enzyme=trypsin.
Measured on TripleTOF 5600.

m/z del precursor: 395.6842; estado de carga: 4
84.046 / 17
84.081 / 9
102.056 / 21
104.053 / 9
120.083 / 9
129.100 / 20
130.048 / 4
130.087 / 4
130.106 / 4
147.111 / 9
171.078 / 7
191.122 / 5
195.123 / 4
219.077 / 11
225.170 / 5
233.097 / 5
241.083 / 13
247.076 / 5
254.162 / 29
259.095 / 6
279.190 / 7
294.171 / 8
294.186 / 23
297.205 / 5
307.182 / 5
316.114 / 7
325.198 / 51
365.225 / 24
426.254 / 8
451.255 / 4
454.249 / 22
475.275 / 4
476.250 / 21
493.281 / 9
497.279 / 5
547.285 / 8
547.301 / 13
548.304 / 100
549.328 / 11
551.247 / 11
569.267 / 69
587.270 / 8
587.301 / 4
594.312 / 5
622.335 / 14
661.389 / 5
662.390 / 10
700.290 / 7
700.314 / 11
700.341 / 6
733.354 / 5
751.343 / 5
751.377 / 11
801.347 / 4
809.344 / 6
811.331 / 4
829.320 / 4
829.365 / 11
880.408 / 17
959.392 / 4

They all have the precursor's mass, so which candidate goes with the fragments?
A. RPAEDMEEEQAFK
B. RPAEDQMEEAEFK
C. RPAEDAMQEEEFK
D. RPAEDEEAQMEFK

Pick A, RPAEDMEEEQAFK. The b and y ions that match come to 12 for A, 6 for B, 6 for C and 6 for D.

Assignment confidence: firm, 99%
Assignments: 147.111 (y1), 294.186 (y2), 365.225 (y3), 493.281 (y4), 622.335 (y5), 751.377 (y6), 880.408 (y7), 254.162 (b2), 325.198 (b3), 454.249 (b4), 569.267 (b5), 700.314 (b6), 829.365 (b7), 130.087 (y1-NH3), 476.250 (y4-NH3), 733.354 (y6-H2O), 307.182 (b3-H2O), 551.247 (b5-H2O), 811.331 (b7-H2O), 297.205 (a3), 241.083 (internal EE-H2O), 247.076 (internal DM), 259.095 (internal EE), 316.114 (internal AED), 84.046 (immonium E-H2O), 84.081 (immonium K-NH3), 102.056 (immonium E), 104.053 (immonium M), 120.083 (immonium F)